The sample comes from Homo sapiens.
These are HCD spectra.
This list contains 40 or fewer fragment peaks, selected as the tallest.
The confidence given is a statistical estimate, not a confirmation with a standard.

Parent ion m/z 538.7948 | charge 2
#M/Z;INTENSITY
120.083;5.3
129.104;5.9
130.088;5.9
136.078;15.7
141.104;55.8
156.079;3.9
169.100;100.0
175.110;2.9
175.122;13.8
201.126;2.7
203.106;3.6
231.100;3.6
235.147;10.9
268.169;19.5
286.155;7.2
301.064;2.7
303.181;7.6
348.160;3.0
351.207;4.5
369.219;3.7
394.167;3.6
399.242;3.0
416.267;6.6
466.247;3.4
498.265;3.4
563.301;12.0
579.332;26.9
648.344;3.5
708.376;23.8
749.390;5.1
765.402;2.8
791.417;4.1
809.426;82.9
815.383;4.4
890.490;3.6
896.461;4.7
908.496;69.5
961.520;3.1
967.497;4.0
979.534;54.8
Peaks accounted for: 175.12: y1; 303.18: y2; 416.27: y3; 579.33: y4; 708.38: y5; 809.43: y6; 908.50: y7; 979.53: y8; 169.10: b2; 268.17: b3; 369.22: b4; 498.27: b5; 286.16: y2-NH3; 399.24: y3-NH3; 791.42: y6-H2O; 890.49: y7-H2O; 961.52: y8-H2O; 351.21: b4-H2O; 141.10: a2; 201.13: VT internal; 203.11: TE-CO internal; 231.10: TE internal; 394.17: TEY internal; 136.08: imm(Y)
Best candidate: PAVTEYIQR
Estimated confidence: secure, 99%
PTMs: none; Molecular formula: C48H77N13O15; Error: +8.2 ppm; Share of listed intensity explained: 87%; Bond coverage: 8 of 8; Protein: Fructose-1,6-bisphosphatase 1 (FBP1, P09467); Location: 222-230; Species: Homo sapiens; Residues whose order the peaks leave open: none